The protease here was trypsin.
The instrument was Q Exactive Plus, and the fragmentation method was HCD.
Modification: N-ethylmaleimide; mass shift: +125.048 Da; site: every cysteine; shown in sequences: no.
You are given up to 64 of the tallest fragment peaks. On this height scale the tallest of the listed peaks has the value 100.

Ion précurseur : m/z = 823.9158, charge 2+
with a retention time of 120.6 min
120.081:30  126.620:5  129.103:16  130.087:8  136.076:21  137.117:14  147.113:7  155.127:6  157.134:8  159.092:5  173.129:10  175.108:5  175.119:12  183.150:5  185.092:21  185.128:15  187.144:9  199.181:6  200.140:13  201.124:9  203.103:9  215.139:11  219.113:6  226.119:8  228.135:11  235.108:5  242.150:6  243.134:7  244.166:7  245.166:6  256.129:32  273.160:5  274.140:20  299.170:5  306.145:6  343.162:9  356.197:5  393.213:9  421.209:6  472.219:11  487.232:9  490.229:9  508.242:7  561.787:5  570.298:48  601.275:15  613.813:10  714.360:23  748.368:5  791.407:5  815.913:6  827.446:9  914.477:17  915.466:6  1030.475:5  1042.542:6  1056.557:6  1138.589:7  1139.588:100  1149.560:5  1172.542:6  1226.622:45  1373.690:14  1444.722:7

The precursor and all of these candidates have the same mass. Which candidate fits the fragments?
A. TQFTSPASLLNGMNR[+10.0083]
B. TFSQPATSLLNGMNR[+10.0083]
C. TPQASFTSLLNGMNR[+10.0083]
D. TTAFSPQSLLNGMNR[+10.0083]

Which one? D, TTAFSPQSLLNGMNR[+10.0083].

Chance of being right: 0.99
Assignments: y1 185.128 | y2 299.170 | y4 487.232 | y5 601.275 | y6 714.360 | y7 827.446 | y8 914.477 | y9 1042.542 | y10 1139.588 | y10 2+ 570.298 | y11 1226.622 | y11 2+ 613.813 | y12 1373.690 | y13 1444.722 | b2 203.103 | b3 274.140 | b4 421.209 | b5 508.242 | y10-NH3 2+ 561.787 | b2-H2O 185.092 | b3-H2O 256.129 | b5-H2O 490.229 | b9-H2O 915.466 | a2 175.108 | a4 393.213 | int SL-CO 173.129 | int LN-CO 200.140 | int SL 201.124 | int AF 219.113 | int PQ 226.119 | int LN 228.135 | int FS 235.108 | int AFS 306.145 | imm. F 120.081